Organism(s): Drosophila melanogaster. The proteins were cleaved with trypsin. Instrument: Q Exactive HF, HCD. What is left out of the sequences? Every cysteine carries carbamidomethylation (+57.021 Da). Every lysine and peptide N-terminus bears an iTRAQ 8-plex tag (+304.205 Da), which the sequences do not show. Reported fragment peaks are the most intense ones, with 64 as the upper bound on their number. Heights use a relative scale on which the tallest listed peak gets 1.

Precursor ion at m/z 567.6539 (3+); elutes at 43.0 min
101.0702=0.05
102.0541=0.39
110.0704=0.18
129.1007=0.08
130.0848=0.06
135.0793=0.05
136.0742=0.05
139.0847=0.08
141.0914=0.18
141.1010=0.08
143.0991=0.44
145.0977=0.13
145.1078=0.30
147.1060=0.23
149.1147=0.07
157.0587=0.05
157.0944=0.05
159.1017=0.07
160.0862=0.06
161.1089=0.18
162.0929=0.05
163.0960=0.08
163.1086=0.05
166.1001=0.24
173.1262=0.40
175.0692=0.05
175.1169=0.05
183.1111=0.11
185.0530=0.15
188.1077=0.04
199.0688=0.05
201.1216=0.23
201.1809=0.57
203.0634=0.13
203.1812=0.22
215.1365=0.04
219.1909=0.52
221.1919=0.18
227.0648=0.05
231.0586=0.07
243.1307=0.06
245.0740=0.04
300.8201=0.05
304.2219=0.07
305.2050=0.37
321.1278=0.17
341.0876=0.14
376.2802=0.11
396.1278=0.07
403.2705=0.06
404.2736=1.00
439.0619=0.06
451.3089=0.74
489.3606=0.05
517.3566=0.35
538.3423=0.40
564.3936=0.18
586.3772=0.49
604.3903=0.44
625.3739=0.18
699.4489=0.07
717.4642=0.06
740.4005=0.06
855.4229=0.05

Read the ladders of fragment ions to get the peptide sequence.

Neutral mass 1699.940 Da (precursor m/z 567.6539, 3+).

y ladder as read from the C-terminus, with water plus a proton (19.018) as the base:
y1 451.3089: +432.2911 = K(+304.21)
y2 538.3423: +87.0334 = S
y3 625.3739: +87.0316 = S
y4 740.4005: +115.0266 = D
y5 855.4229: +115.0224 = D
Subtract the last y ion from the whole peptide (MH+): 845.52 = an unresolved gap

b series, read from the N-terminus, starting from a proton (1.007):
b1 404.2736: +403.2663 = V with the terminal +304.21
b2 517.3566: +113.0830 = L/I
b3 604.3903: +87.0337 = S
b4 717.4642: +113.0739 = L/I

From b 717.4642, y 855.4229 and the neutral mass: 129.07 = E

The spectrum is assigned to VISLEDDSSK, calculated mass 1699.945 Da. Caveat: nothing in these steps tells L from I.

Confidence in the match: 0.99
Labelled peaks: 102.0541 [E immonium], 376.2802 [a1], 404.2736 [b1], 451.3089 [y1], 489.3606 [a2], 517.3566 [b2], 538.3423 [y2], 586.3772 [b3-18], 604.3903 [b3], 625.3739 [y3], 717.4642 [b4], 740.4005 [y4], 855.4229 [y5]